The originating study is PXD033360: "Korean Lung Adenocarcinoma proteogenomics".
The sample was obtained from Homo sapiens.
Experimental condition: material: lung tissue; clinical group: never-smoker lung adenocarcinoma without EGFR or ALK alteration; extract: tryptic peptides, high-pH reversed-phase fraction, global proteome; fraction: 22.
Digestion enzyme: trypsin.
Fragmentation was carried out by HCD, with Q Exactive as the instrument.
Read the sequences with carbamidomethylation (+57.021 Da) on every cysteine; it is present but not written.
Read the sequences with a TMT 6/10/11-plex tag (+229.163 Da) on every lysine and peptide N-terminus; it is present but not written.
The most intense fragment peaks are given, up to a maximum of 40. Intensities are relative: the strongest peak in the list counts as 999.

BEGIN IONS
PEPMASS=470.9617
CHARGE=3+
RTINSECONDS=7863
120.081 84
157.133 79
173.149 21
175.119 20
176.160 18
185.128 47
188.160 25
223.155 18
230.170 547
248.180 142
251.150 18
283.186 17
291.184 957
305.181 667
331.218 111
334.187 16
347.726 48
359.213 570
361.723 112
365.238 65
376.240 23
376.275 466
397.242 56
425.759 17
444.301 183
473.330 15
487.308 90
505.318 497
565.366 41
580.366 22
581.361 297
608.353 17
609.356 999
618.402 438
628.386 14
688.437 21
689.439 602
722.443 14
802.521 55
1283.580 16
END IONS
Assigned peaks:
  376.275 y1
  505.318 y2
  618.402 y3
  689.439 y4
  802.521 y5
  359.213 b1
  609.356 b3
  305.181 b3 2+
  722.443 b4
  361.723 b4 2+
  397.242 b5 2+
  487.308 y2-H2O
  331.218 a1
  444.301 a2
  581.361 a3
  157.133 internal-IA-CO
  185.128 internal-IA
  223.155 internal-LH-CO
  251.150 internal-LH
  230.170 cleaved tag
Top candidate: ELHIALEK - 0.99
Mods: only the fixed ones; Formula: C59[13C]8H113N13[15N]2O17; Monoisotopic mass: 1409.8648 Da; Precursor error: -1.1 ppm; Explained intensity: 79%; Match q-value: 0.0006; Source protein: Proton-coupled zinc antiporter SLC30A5 (SLC30A5, Q8TAD4); Taxon: Homo sapiens